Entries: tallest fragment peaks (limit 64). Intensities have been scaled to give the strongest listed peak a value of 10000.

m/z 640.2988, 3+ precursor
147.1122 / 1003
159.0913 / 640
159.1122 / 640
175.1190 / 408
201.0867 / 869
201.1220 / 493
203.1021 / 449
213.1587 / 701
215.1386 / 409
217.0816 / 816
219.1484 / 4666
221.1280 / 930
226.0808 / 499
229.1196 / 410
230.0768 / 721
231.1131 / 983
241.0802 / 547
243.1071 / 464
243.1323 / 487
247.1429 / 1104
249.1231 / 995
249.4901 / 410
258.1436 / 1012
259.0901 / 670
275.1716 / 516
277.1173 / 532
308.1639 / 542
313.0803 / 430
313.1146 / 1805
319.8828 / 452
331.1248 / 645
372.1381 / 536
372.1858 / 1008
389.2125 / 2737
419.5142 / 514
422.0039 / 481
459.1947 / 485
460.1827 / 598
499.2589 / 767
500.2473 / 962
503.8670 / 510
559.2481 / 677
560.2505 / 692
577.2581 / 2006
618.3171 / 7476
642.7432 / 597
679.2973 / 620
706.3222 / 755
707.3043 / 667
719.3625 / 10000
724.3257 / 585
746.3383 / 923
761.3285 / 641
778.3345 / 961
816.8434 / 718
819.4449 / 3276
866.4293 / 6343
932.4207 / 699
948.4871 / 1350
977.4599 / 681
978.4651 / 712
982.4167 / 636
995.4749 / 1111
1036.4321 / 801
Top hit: FVDNTFAEEFTTQNQK
Est. probability: 99%
Modified residues: none; Elemental formula: C85H123N21O30; Calculated monoisotopic mass: 1917.8745 Da; Precursor error: +0.1 ppm; Intensity explained: 72%; Backbone bonds with an ion: 10 of 15; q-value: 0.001; Neutral mass: 1917.875 Da; Order not fixed by the main ion series: F1-V2, D3-T5, A7-E8, T12-Q13
Explained peaks: 147.1122 y(1)+; 201.0867 int(AE); 203.1021 int(TT); 219.1484 a(2)+; 221.1280 int(TF-CO); 230.0768 int(DN); 231.1131 int(TF-H2O); 241.0802 int(EE-H2O); 243.1071 int(QN); 247.1429 b(2)+; 249.1231 int(TF); 258.1436 y(2)-NH3+; 259.0901 int(EE); 275.1716 y(2)+; 277.1173 int(EF); 313.1146 int(DNT-H2O); 331.1248 int(DNT); 372.1858 y(3)-NH3+; 389.2125 y(3)+; 499.2589 y(4)-H2O+; 500.2473 y(4)-NH3+; 559.2481 b(5)-H2O+; 577.2581 b(5)+; 618.3171 y(5)+; 706.3222 b(6)-H2O+; 707.3043 b(6)-NH3+; 719.3625 y(6)+; 724.3257 b(6)+; 778.3345 b(7)-NH3+; 866.4293 y(7)+; 977.4599 y(8)-H2O+; 978.4651 y(8)-H2O+ iso1; 995.4749 y(8)+

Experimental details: The sample originates from Homo sapiens. Sample details: strain: LS174T; material: colon epithelial cell line. Proteolysis: trypsin. Acquisition instrument: Q Exactive. Fragments with a clear isotope pattern were recalculated as singly charged ions.